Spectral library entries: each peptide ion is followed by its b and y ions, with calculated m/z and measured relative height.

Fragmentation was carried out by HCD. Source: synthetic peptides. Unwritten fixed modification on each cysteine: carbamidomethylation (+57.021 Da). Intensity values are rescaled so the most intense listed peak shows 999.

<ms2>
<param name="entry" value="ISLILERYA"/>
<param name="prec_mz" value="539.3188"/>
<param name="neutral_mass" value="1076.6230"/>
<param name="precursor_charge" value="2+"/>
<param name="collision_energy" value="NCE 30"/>
<masses>201.123 253.118 314.207 382.719 409.219 413.263 427.292 439.261 538.262 651.346 764.430 825.519 877.514 964.546</masses>
<heights>310 30 180 20 80 20 70 20 300 999 619 30 400 490</heights>
<ann>"b2" "y2" "b3" "y6^2" "y3" "b7^2" "b4" "y7^2" "y4" "y5" "y6" "b7" "y7" "y8"</ann>
</ms2>

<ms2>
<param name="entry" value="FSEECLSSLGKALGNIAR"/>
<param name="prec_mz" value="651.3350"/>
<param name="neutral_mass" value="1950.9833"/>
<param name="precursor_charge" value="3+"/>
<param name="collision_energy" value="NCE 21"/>
<masses>235.108 530.305 550.333 593.849 650.391 730.406 794.927 859.449 902.965</masses>
<heights>333 222 111 333 222 444 555 999 666</heights>
<ann>"b2" "y5" "y11^2" "y12^2" "y13^2" "y14^2" "y15^2" "y16^2" "y17^2"</ann>
</ms2>

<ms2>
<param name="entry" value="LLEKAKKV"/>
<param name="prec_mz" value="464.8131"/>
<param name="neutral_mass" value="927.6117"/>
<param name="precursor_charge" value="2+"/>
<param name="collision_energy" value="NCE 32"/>
<masses>118.086 227.175 246.181 287.208 351.729 356.218 374.276 406.274 408.271 445.313 484.313 555.350 573.408 683.445 702.451 811.540 815.535</masses>
<heights>80 490 260 40 140 80 140 370 480 200 30 160 350 100 999 40 350</heights>
<ann>"y1" "b2" "y2" "y5^2" "y6^2" "b3" "y3" "b7^2" "y7^2" "y4" "b4" "b5" "y5" "b6" "y6" "b7" "y7"</ann>
</ms2>

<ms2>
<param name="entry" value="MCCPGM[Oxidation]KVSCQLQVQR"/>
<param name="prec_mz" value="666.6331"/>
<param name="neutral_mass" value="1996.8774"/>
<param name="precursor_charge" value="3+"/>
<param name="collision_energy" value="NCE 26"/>
<masses>175.119 292.078 303.178 402.246 452.109 466.243 530.305 643.389 678.255 725.369 753.219 771.447 773.895 853.910 931.478 933.926 980.382 1018.510 1117.578</masses>
<heights>20 310 20 60 180 20 100 90 40 70 10 50 999 779 60 160 20 110 20</heights>
<ann>"y1" "b2" "y2" "y3" "b3" "y7^2" "y4" "y5" "b11^2" "y12^2" "b6" "y6" "y13^2" "y14^2" "y7" "y15^2" "b8" "y8" "y9"</ann>
</ms2>

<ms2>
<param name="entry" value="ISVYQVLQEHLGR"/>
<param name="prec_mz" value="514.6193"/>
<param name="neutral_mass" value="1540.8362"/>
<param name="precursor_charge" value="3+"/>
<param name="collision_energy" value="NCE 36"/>
<masses>175.119 201.123 232.140 241.645 300.192 345.224 370.196 426.738 476.272 482.283 540.301 611.326 621.833 671.367 690.382 739.385 852.469 951.537 1079.596 1242.659</masses>
<heights>70 310 250 30 30 210 40 150 120 410 60 390 120 10 20 629 999 729 220 100</heights>
<ann>"y1" "b2" "y2" "y4^2" "b3" "y3" "y6^2" "y7^2" "y8^2" "y4" "y9^2" "y5" "y10^2" "y11^2" "b6" "y6" "y7" "y8" "y9" "y10"</ann>
</ms2>

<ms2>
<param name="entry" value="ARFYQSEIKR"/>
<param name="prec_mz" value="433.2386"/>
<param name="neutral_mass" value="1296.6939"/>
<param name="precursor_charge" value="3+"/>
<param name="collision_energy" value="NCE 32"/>
<masses>175.119 208.653 228.146 269.642 273.174 303.214 316.690 333.672 375.214 377.188 416.298 462.251 535.785 538.277 545.341 632.373 666.336 753.368 760.431 882.410</masses>
<heights>450 170 210 10 10 460 110 40 420 30 749 20 20 899 470 999 310 130 90 130</heights>
<ann>"y1" "y3^2" "b2" "b4^2" "y4^2" "y2" "y5^2" "b5^2" "b3" "b6^2" "y3" "y7^2" "y8^2" "b4" "y4" "y5" "b5" "b6" "y6" "b7"</ann>
</ms2>

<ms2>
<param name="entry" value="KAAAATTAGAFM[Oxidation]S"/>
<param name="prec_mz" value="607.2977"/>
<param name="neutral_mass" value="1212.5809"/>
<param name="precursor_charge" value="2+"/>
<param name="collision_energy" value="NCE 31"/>
<masses>106.050 200.139 253.085 271.176 342.214 372.206 400.154 407.725 413.251 481.259 514.298 528.212 554.776 599.249 615.346 686.383 743.405 814.442 961.510</masses>
<heights>80 40 819 50 60 110 260 220 140 130 100 50 110 40 60 190 220 999 809</heights>
<ann>"y1" "b2" "y2" "b3" "b4" "b9^2" "y3" "b10^2" "b5" "b11^2" "b6" "y5" "b12^2" "y6" "b7" "b8" "b9" "b10" "b11"</ann>
</ms2>

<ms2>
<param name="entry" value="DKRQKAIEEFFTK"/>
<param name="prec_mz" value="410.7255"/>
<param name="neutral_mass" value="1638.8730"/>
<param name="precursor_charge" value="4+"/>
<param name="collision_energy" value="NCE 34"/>
<masses>147.113 198.118 244.129 248.160 271.652 280.840 323.854 328.696 364.214 366.868 395.229 400.230 420.756 485.277 528.289 542.297 549.799 623.333 656.384 671.340 727.421 840.505 969.548</masses>
<heights>609 90 20 999 90 20 40 80 250 50 909 30 310 420 50 300 519 100 60 70 90 30 10</heights>
<ann>"y1" "y3^2" "b2" "y2" "y4^2" "b7^3" "b8^3" "b5^2" "b6^2" "b9^3" "y3" "b3" "b7^2" "b8^2" "b4" "y4" "b9^2" "b10^2" "b5" "y5" "b6" "b7" "b8"</ann>
</ms2>

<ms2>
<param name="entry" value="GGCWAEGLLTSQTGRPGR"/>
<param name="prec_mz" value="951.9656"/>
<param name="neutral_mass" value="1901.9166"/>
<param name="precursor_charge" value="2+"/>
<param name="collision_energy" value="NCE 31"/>
<masses>115.050 175.119 275.081 329.193 461.160 485.294 532.197 536.797 542.316 593.339 621.849 643.363 661.240 686.371 718.261 721.889 771.422 814.929 831.345 858.454 894.944 923.455 944.429 959.502 1045.477 1072.586 1185.670 1242.691 1371.734 1442.771 1574.738</masses>
<heights>21 266 606 797 74 42 181 64 64 53 999 42 96 96 64 149 53 191 128 170 96 64 138 202 32 149 32 128 85 32 223</heights>
<ann>"b2" "y1" "b3" "y3" "b4" "y4" "b5" "y10^2" "y5" "y11^2" "y12^2" "y6" "b6" "y13^2" "b7" "y14^2" "y7" "y15^2" "b8" "y8" "y16^2" "y17^2" "b9" "y9" "b10" "y10" "y11" "y12" "y13" "y14" "b15"</ann>
</ms2>

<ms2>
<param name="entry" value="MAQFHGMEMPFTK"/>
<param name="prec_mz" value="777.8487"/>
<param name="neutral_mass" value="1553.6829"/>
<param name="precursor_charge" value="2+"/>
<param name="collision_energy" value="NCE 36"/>
<masses>147.113 203.085 248.160 331.143 395.229 492.282 539.246 615.271 623.322 672.292 803.333 932.375 940.427 1063.416 1077.486</masses>
<heights>579 130 819 529 230 999 110 310 260 270 210 869 440 539 200</heights>
<ann>"y1" "b2" "y2" "b3" "y3" "y4" "y9^2" "b5" "y5" "b6" "b7" "b8" "y8" "b9" "y9"</ann>
</ms2>

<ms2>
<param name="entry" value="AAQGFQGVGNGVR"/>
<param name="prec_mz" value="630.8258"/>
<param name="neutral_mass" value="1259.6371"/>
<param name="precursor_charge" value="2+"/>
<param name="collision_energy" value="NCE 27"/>
<masses>143.081 175.119 271.140 274.187 328.162 331.209 393.714 445.252 467.249 475.230 502.273 559.789 595.307 601.342 603.289 658.363 660.310 759.378 786.422 933.490 990.512 1118.570</masses>
<heights>150 80 190 30 180 100 30 60 30 160 659 450 90 130 110 919 30 70 739 310 999 70</heights>
<ann>"b2" "y1" "b3" "y2" "b4" "y3" "y8^2" "y4" "y9^2" "b5" "y5" "y11^2" "y12^2" "y6" "b6" "y7" "b7" "b8" "y8" "y9" "y10" "y11"</ann>
</ms2>

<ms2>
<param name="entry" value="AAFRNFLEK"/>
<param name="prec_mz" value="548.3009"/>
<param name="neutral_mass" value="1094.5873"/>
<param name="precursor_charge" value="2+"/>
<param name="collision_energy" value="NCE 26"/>
<masses>143.081 147.113 276.155 354.185 389.239 410.727 446.251 475.248 477.264 512.782 560.294 650.351 707.362 806.452 820.446 949.489 953.520</masses>
<heights>50 490 270 80 70 40 30 40 80 80 40 30 290 40 689 999 80</heights>
<ann>"b2" "y1" "y2" "b6^2" "y3" "b7^2" "b4" "b8^2" "y7^2" "y8^2" "b5" "y5" "b6" "y6" "b7" "b8" "y7"</ann>
</ms2>

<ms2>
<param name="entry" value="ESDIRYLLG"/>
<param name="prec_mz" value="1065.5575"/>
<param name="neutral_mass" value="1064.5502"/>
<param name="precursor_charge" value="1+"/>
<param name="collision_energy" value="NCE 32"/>
<masses>332.109 445.193 601.294 621.372 734.456 764.357 877.441 936.515 990.525</masses>
<heights>40 10 90 40 999 20 40 70 60</heights>
<ann>"b3" "b4" "b5" "y5" "y6" "b6" "b7" "y8" "b8"</ann>
</ms2>

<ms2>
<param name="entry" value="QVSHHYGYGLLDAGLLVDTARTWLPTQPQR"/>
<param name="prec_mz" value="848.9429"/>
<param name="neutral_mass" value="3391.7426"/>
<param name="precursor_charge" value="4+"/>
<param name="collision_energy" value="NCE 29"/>
<masses>175.119 228.134 515.230 571.773 589.284 628.315 629.337 685.828 721.347 726.389 727.897 749.857 785.410 806.399 834.944 839.473 862.941 891.487 935.496 948.029 972.432 976.539 998.514 1012.058 1029.454 1055.879 1069.571 1126.113 1126.600 1142.538 1184.606 1255.622</masses>
<heights>163 46 256 349 46 116 46 256 209 302 325 372 418 209 790 70 139 999 46 256 46 929 70 534 116 139 813 302 395 186 46 70</heights>
<ann>"y1" "b2" "b9^2" "b10^2" "b5" "b11^2" "y5" "b12^2" "b13^2" "y6" "y12^2" "b14^2" "y13^2" "b15^2" "y14^2" "y7" "b16^2" "y15^2" "y25^3" "y16^2" "b8" "y17^2" "b27^3" "y18^2" "b9" "y28^3" "y19^2" "y20^2" "y9" "b10" "b22^2" "b11"</ann>
</ms2>